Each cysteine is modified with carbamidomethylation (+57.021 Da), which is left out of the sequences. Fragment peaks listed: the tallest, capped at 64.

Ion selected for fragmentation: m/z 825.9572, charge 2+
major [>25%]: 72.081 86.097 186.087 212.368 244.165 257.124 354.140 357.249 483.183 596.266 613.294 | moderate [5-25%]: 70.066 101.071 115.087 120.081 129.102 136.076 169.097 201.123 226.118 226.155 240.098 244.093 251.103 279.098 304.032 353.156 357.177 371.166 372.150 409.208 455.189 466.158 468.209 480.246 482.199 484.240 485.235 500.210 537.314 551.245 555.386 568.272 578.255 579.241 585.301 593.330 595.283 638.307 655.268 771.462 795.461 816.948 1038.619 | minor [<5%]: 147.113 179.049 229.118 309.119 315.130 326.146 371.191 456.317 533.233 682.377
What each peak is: b5-NH3 483.18, y2 244.17, L/I immonium 86.10, V immonium 72.08, b6 613.29, b6-NH3 596.27, b2 186.09, b3 257.12, y3 357.25, b4-NH3 354.14, b5 500.21, P immonium 70.07, a1 101.07, b6-H2O 595.28, int NE 244.09, y10 1038.62, b4 371.17, int NEL 357.18, precursor-H2O++ 816.95, int GANE 372.15, y2-H2O 226.16, y1-H2O 129.10, a6 585.30, b5-H2O 482.20, b4-H2O 353.16, y7 771.46, b3-NH3 240.10, y5 555.39, int PGLTD 484.24, int ANE 315.13, y1 147.11, y4 456.32
Likeliest peptide: QGANELPGLTDVVLPK, 0.99
Theoretical neutral mass: 1649.8988 Da
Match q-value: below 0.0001
Source protein: 40S ribosomal protein S6 (CNAG_01152, J9VL75)
Residues: 116-131
Protein's organism: Cryptococcus neoformans
Measured neutral mass: 1649.900 Da
Order not shown by the fragments: Q1-G2, P7-L9, T10-D11

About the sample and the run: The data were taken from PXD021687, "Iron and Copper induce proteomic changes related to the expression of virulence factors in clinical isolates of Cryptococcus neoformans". The sample derives from Cryptococcus neoformans VNI. Conditions of this sample: strain: clinical isolate 2807 (VNI); material: cytoplasmic protein extract of yeast cells; medium: minimal medium. Digestion of the proteins employed trypsin. Acquisition was done on Q Exactive HF.